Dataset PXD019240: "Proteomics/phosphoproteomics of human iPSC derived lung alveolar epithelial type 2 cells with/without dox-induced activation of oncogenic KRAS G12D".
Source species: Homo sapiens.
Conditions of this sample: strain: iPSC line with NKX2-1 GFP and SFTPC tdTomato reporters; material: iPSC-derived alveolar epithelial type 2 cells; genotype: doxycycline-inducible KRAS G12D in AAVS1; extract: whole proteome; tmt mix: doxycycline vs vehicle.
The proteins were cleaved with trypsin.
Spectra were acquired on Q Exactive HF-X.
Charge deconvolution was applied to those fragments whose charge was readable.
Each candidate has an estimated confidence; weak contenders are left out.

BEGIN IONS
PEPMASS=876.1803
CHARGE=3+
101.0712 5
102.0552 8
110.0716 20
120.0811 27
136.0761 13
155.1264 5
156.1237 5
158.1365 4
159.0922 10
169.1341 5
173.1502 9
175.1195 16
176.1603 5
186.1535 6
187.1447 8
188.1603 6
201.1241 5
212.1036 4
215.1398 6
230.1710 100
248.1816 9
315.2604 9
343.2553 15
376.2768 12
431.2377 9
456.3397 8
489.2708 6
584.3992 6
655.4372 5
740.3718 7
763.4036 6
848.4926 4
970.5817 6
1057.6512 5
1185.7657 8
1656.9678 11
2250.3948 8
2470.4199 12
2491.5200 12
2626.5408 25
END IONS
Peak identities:
101.0712  imm. Q
102.0552  imm. E
159.0922  imm. W
230.1710  intact tag
315.2604  a1+
343.2553  b1+
376.2768  y1+
456.3397  b2+
584.3992  b3+
655.4372  b4+
970.5817  b7+
1057.6512  y7+
1656.9678  y12+
2626.5408  prec+
Top candidate: [+229.1629]-LLQAVTDLGWSRPTLIQEK[+229.1629]
Est. probability: 0.90
Modifications: a TMT 6/10/11-plex tag on the N-terminus and a TMT 6/10/11-plex tag on K19
Calculated monoisotopic mass: 2625.5260 Da
Precursor mass error: -2.6 ppm
Matched intensity: 50%
Backbone bonds with an ion: 7 of 18
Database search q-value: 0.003
Protein match: Probable ATP-dependent RNA helicase DDX56 (DDX56, Q9NY93)
Location: 18-36
Protein's organism: Homo sapiens
Residues whose order the peaks leave open: V5-D7, L8-R12, P13-E18